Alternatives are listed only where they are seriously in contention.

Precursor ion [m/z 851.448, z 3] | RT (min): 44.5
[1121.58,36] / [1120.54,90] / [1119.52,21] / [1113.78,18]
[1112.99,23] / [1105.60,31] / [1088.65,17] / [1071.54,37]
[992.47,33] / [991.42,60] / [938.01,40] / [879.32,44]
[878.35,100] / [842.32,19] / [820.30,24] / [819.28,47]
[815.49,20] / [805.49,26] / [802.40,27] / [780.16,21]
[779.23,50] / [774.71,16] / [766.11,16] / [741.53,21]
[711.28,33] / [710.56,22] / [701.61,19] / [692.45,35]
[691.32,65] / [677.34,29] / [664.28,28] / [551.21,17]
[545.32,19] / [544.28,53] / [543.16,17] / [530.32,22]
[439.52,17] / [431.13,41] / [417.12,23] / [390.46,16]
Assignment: EILLSNAHIPSVASEIVENM[+15.9949]LEK (90%)
Mods: oxidation on M20
Matched intensity: 35%
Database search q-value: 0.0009
From protein: Fibrous sheath-interacting protein 2 (FSIP2, Q5CZC0)
Protein positions: 743-765
Organism: Homo sapiens
Labelled peaks: b8++ or y7++ at 439.52; b13-H2O++ at 664.28; y6 at 779.23; y6 isotope at 780.16; y7 or b8 at 878.35; y8 or b9 at 991.42; b10-NH3 at 1071.54; b10 at 1088.65; y9 at 1120.54; y9 isotope at 1121.58

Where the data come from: Material from Homo sapiens was analysed. Protease: trypsin. The experiment used Orbitrap Fusion Lumos as its mass spectrometer. Low-resolution MS/MS; allow 0.5 m/z on fragment masses.